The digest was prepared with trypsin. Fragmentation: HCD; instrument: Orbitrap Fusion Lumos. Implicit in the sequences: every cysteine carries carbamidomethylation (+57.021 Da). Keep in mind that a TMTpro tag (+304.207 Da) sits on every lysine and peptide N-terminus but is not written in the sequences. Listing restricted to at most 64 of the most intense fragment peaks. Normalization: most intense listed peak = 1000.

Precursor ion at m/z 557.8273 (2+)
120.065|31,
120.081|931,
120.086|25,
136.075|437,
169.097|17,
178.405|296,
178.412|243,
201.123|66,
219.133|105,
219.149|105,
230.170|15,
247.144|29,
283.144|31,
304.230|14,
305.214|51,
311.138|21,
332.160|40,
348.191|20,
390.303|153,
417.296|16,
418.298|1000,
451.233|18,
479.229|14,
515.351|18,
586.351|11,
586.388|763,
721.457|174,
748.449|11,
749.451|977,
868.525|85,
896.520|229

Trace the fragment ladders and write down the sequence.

The neutral mass is 1113.640 Da for the 2+ precursor at m/z 557.8273.

From the N-terminus, the b series, with one proton (1.007) as its origin:
b1 418.298: +417.291 = L/I with the terminal +304.21
b2 515.351: +97.053 = P
b3 586.388: +71.037 = A
b4 749.451: +163.063 = Y
b5 896.520: +147.069 = F
Interval from the last b ion to the full peptide (MH+ less H2O): 200.12 = a gap consistent with L/I + S, or T + V

Partial sequence: LPAYF[gap 200.12]. I and L are not distinguished.

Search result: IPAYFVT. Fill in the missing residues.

200.12 Da is VT, whose residues add up to 200.116.
The whole peptide comes to 1113.639 Da, against 1113.640 measured.

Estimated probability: 0.99
Ions assigned:
120.07: y_1
120.08: F immonium
136.08: Y immonium
169.10: PA internal
201.12: y_2-18
219.13: y_2
219.15: FV-28 internal
247.14: FV internal
283.14: YF-28 internal
305.21: tag ion
311.14: YF internal
332.16: PAY internal
348.19: y_3-18
390.30: a_1
418.30: b_1
479.23: PAYF internal
515.35: b_2
586.39: b_3
721.46: a_4
749.45: b_4
868.53: a_5
896.52: b_5